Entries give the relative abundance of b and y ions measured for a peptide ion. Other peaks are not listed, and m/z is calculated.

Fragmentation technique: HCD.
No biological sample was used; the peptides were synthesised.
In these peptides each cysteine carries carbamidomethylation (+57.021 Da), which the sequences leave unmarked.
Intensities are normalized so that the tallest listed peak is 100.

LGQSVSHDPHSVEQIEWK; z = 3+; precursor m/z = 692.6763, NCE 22
147.1128 2 y1
171.1128 1 b2
299.1714 2 b3
333.1921 6 y2
529.7543 3 b10(2+)
573.2703 2 b11(2+)
578.2933 2 y9(2+)
626.8196 100 y10(2+)
684.3331 8 y11(2+)
687.3259 10 b13(2+)
751.3552 1 b14(2+)
752.8626 2 y12(2+)
796.3786 6 y13(2+)
824.3897 56 b8
832.4199 2 y6
845.9128 2 y14(2+)
872.4185 10 b16(2+)
889.4288 5 y15(2+)
931.4883 2 y7
965.4581 1 b17(2+)
981.9689 1 y17(2+)
1018.5204 3 y8
1252.6321 1 y10

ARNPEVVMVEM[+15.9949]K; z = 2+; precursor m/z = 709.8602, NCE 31
147.1128 32 y1
294.1482 52 y2
342.1884 19 b3
383.7140 16 b7(2+)
423.1908 18 y3
449.2342 25 b8(2+)
498.7684 14 b9(2+)
522.2592 17 y4
563.2897 9 b10(2+)
568.2838 16 b5
596.2910 3 y10(2+)
653.2997 18 y5
667.3522 29 b6
752.3681 11 y6
766.4206 60 b7
897.4611 74 b8
996.5295 57 b9
1077.5319 5 y9
1125.5721 100 b10
1272.6075 13 b11

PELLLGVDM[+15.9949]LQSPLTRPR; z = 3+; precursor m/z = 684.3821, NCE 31
175.1190 4 y1
227.1026 100 b2
272.1717 5 y2
340.1867 86 b3
413.7483 2 y7(2+)
428.2728 1 y3
453.2708 36 b4
477.7776 2 y8(2+)
534.3196 1 y9(2+)
566.3548 9 b5
607.8373 20 y10(2+)
623.3763 2 b6
665.3508 10 y11(2+)
714.8850 8 y12(2+)
722.4447 5 b7
743.3958 95 y13(2+)
799.9378 84 y14(2+)
826.4894 2 y7
837.4716 1 b8
856.4798 50 y15(2+)
913.0219 59 y16(2+)
977.5432 21 y17(2+)
984.5070 1 b9

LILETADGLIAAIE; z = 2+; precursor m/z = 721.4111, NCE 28
148.0604 49 y1
227.1754 34 b2
261.1445 100 y2
332.1816 11 y3
340.2595 10 b3
403.2187 10 y4
469.3021 11 b4
570.3497 5 b5
641.3868 11 b6
813.4352 15 b8
926.5193 55 b9
1039.6034 34 b10
1110.6405 28 b11
1181.6776 39 b12

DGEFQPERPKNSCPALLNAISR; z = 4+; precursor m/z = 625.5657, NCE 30
173.0557 13 b2
175.1190 10 y1
262.1510 15 y2
280.6612 4 y5(2+)
302.0983 40 b3
337.2032 4 y6(2+)
375.2350 29 y3
393.7452 1 y7(2+)
446.2722 33 y4
449.1667 16 b4
477.7902 4 y9(2+)
515.8965 5 b13(3+)
548.2474 7 b14(3+)
560.3151 100 y5
571.9265 2 b15(3+)
577.2253 18 b5
641.6791 5 y17(3+)
673.3992 57 y6
684.3654 5 y18(3+)
693.3259 4 b12(2+)
733.3881 5 y19(3+)
773.3412 24 b13(2+)
786.4832 32 y7
795.4095 5 y21(3+)
857.3861 23 b15(2+)
913.9282 14 b16(2+)
954.5731 5 y9
959.4218 7 b8
962.0151 10 y17(2+)
970.4702 8 b17(2+)

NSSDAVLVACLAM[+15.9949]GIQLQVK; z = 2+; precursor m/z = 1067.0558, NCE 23
147.1128 9 y1
246.1812 32 y2
374.2398 39 y3
475.1783 8 b5
487.3239 32 y4
574.2467 42 b6
615.3824 79 y5
687.3308 43 b7
785.4880 46 y7
786.3992 70 b8
857.4363 45 b9
932.5234 43 y8
1116.6445 25 y10
1130.5510 12 b11
1201.5881 14 b12
1276.6752 51 y11
1347.7123 100 y12
1446.7808 48 y13
1518.7291 14 b15
1559.8647 38 y14

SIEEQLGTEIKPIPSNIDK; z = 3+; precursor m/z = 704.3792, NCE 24
147.1128 5 y1
201.1234 31 b2
330.1660 6 b3
442.2478 3 y8(2+)
459.2086 3 b4
506.2953 2 y9(2+)
587.2672 3 b5
673.3515 12 y6
677.8824 5 y12(2+)
700.3512 5 b6
706.3932 32 y13(2+)
762.9352 15 y14(2+)
826.9645 15 y15(2+)
883.4883 17 y8
891.4858 27 y16(2+)
956.0071 100 y17(2+)
1011.5833 2 y9

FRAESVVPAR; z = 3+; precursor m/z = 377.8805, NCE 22
172.1080 15 y3(2+)
175.1190 8 y1
188.1106 1 b3(2+)
221.6423 4 y4(2+)
246.1561 3 y2
252.6319 1 b4(2+)
271.1765 1 y5(2+)
296.1479 1 b5(2+)
304.1768 1 b2
314.6925 1 y6(2+)
343.2088 100 y3
345.6821 2 b6(2+)
375.2139 1 b3
395.2163 1 b7(2+)
442.2773 17 y4
492.7829 1 y9(2+)
504.2565 3 b4
541.3456 1 y5
591.2885 14 b5
628.3777 1 y6
690.3569 60 b6
789.4254 5 b7

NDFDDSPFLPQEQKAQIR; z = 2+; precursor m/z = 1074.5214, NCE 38
175.1190 10 y1
230.0771 15 b2
288.2030 3 y2
377.1456 9 b3
416.2616 5 y3
487.2987 7 y4
492.1725 5 b4
549.3067 9 y9(2+)
605.8488 3 y10(2+)
615.3937 6 y5
694.2314 4 b6
727.9094 3 y12(2+)
743.4523 11 y6
791.2842 1 b7
872.4948 7 y7
938.3527 1 b8
1000.5534 5 y8
1097.6062 100 y9
1210.6902 12 y10
1357.7587 4 y11
1454.8114 16 y12

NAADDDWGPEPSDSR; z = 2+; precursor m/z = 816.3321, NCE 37
175.1190 8 y1
186.0873 35 b2
257.1244 15 b3
262.1510 85 y2
372.1514 4 b4
377.1779 5 y3
394.1827 1 y7(2+)
464.2100 2 y4
487.1783 3 b5
561.2627 84 y5
602.2053 4 b6
690.3053 4 y6
787.3581 52 y7
844.3795 100 y8
1030.4589 43 y9
1145.4858 12 y10
1260.5127 9 y11
1375.5397 12 y12
1446.5768 7 y13

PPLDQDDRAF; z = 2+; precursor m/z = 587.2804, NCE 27
166.0863 5 y1
195.1128 3 b2
237.1234 2 y2
308.1969 5 b3
393.2245 11 y3
423.2238 15 b4
469.2223 9 b8(2+)
490.2276 2 y8(2+)
504.7409 7 b9(2+)
508.2514 29 y4
538.7540 100 y9(2+)
551.2824 2 b5
623.2784 6 y5
666.3093 25 b6
751.3369 19 y6
781.3363 7 b7
866.3639 22 y7
979.4479 18 y8
1076.5007 37 y9